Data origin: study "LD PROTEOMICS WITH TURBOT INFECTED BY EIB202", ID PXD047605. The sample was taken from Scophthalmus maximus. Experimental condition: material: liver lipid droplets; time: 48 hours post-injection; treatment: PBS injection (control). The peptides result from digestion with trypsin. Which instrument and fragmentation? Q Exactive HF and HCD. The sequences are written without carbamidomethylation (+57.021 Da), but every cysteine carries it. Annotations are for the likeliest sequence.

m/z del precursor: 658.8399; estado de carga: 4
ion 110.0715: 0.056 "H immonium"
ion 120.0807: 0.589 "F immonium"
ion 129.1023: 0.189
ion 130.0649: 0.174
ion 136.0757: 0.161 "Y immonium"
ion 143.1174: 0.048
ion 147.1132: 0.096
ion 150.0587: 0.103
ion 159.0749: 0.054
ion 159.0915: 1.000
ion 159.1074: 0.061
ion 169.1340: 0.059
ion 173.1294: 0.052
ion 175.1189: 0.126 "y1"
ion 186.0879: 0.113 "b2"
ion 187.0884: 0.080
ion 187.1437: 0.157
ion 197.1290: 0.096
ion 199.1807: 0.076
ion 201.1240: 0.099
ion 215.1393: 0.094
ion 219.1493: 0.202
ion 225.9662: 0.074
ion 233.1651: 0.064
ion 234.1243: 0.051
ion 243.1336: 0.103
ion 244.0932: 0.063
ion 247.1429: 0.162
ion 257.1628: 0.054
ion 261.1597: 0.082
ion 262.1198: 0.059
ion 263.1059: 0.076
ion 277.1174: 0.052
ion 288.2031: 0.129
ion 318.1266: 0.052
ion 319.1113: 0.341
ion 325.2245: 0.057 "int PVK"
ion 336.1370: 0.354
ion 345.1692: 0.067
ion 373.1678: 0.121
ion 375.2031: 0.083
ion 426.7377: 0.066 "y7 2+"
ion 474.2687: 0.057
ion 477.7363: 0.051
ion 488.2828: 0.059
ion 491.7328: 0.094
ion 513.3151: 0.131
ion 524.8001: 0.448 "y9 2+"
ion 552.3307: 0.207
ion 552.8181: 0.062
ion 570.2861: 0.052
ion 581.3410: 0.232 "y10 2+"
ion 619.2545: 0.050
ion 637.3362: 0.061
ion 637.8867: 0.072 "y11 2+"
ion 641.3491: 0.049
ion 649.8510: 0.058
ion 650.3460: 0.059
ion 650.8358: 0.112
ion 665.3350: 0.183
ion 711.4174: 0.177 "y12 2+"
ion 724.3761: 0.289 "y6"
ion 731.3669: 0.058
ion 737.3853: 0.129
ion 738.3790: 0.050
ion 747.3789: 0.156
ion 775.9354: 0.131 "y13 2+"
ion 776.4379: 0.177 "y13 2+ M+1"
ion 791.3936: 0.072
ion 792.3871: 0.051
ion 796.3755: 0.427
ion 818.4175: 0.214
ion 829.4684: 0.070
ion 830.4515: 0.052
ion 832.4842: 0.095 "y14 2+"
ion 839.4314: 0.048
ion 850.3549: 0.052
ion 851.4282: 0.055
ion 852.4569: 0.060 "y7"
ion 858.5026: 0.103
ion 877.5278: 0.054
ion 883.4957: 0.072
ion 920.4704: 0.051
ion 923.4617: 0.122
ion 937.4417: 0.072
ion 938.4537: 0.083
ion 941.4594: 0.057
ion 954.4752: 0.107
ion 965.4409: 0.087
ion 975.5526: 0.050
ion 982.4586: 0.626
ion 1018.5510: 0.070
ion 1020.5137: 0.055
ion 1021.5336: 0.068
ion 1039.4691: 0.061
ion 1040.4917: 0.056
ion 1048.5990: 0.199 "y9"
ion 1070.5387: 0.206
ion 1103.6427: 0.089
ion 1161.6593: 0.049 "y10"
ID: GQNEYEFTLEFLLPVKPEVSHR
Posterior probability: 90%
Calculated mass: 2631.3333 Da | Error: -1.1 ppm | Explained intensity: 25% | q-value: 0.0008 | Observed mass: 2631.330 Da
Another precursor seems to contribute: NFLLQDPETVACIADLR, charge 3, m/z 659.00; its peaks: b2 262.1198, y2 288.2031, b3 375.2031, y4 474.2687, y6 747.3789, y7 818.4175